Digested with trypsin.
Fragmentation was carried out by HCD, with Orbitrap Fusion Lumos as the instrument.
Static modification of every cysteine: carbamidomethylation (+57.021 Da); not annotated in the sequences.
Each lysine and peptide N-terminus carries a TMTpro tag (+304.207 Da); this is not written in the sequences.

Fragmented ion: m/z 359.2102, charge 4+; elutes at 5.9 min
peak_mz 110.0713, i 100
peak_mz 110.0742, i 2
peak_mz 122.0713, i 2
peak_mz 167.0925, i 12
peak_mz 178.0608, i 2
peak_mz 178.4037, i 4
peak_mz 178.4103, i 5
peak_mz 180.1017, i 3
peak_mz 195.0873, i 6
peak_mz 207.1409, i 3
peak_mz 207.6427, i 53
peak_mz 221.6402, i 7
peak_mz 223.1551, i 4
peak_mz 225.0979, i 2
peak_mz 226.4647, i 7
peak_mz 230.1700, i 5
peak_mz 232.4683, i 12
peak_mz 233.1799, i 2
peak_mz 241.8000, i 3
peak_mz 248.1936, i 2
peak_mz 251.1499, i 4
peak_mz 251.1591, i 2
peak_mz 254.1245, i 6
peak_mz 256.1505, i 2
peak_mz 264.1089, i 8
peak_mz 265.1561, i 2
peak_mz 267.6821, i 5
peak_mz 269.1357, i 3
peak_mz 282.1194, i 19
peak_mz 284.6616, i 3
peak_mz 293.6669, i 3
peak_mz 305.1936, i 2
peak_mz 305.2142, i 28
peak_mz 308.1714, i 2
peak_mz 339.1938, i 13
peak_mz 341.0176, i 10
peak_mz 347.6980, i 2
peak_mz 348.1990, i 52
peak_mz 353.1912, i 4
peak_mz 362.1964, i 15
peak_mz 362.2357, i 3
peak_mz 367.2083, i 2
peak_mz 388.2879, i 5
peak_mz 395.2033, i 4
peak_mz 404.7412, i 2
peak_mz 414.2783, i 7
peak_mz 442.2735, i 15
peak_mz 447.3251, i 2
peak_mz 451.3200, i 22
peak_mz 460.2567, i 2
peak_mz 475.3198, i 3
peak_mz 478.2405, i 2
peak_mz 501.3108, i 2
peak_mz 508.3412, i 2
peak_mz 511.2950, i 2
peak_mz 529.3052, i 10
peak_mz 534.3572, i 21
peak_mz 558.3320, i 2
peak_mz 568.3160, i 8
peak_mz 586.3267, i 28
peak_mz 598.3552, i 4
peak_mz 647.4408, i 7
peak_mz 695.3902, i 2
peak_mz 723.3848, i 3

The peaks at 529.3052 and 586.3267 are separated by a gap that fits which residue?
The residue matching the gap of 57.0215 is glycine (G), residue mass 57.0215.

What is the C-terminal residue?
Lysine, i.e. K.

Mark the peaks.
451.3200 y1, 598.3552 y2, 442.2735 b1, 221.6402 b1(2+), 529.3052 b2, 265.1561 b2(2+), 586.3267 b3, 293.6669 b3(2+), 723.3848 b4, 362.1964 b4(2+), 241.8000 b4(3+), 534.3572 y2-CH4SO, 647.4408 y3-CH4SO, 511.2950 b2-H2O, 256.1505 b2-H2O(2+), 568.3160 b3-H2O, 284.6616 b3-H2O(2+), 353.1912 b4-H2O(2+), 414.2783 a1, 501.3108 a2, 558.3320 a3, 695.3902 a4, 167.0925 internal GH-CO, 195.0873 internal GH, 223.1551 internal HL-CO, 251.1499 internal HL, 264.1089 internal SGH-H2O, 282.1194 internal SGH, 308.1714 internal GHL, 395.2033 internal SGHL, 110.0713 imm H, 305.2142 cleaved tag

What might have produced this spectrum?
HSGHLM(ox)K
Confidence in the match: 99%

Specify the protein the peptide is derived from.
DNA-binding protein SATB1 (SATB1, Q01826), residues 59 to 65.

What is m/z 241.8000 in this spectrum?
m/z 241.8000 corresponds to b4(3+), i.e. the first 4 residues (HSGH), charge 3+.

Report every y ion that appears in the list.
y1 and y2.